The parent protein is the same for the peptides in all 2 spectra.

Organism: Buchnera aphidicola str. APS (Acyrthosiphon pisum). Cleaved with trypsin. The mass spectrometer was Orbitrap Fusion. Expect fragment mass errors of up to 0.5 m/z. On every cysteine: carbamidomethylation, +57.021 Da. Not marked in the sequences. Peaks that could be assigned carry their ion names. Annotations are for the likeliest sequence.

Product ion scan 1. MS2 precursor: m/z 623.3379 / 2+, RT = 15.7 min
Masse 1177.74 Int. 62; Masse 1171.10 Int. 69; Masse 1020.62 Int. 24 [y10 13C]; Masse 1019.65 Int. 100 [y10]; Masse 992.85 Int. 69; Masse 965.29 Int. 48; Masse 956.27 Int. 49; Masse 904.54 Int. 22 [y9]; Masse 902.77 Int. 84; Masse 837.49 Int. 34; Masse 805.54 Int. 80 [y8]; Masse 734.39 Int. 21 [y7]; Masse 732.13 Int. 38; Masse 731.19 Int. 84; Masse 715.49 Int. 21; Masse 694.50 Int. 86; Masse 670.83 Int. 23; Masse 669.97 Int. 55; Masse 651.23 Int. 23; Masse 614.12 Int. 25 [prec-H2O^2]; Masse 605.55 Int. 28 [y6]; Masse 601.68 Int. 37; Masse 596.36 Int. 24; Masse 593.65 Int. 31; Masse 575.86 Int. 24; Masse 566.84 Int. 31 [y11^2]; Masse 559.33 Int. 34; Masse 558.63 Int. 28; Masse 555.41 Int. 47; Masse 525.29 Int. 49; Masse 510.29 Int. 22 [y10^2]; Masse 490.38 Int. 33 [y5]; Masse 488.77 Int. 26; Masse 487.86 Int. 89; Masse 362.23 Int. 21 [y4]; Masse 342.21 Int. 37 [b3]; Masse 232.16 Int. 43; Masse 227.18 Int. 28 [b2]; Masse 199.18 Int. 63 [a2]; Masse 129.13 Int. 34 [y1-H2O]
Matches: {"ILDVAEDKGTGK": "99%"}

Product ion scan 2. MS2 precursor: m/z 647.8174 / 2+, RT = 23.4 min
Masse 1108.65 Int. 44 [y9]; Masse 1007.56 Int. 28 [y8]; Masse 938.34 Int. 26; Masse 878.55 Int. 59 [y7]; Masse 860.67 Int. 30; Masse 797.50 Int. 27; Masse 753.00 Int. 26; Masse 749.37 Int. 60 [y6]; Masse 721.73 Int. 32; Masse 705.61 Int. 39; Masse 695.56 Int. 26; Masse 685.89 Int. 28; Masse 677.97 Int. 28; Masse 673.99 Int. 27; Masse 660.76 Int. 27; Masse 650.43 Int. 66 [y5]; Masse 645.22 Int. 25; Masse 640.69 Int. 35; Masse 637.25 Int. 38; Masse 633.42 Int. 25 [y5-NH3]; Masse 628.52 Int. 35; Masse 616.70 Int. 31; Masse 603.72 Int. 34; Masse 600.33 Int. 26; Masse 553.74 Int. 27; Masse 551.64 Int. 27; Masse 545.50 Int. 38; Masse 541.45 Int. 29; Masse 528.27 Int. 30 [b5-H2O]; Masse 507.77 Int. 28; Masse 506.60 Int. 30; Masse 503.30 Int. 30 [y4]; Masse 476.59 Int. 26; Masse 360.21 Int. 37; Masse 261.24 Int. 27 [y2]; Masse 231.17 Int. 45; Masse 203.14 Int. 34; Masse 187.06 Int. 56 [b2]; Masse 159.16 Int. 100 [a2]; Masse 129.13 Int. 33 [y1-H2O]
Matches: {"SVTEEVFNQNK": "99%"}

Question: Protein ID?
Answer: 6-phosphogluconate dehydrogenase, decarboxylating (gnd, P57208).

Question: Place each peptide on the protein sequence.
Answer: SVTEEVFNQNK (37-47), ILDVAEDKGTGK (252-263).

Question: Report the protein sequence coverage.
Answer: Residues covered: 23; residues in the protein: 468; coverage: 5%.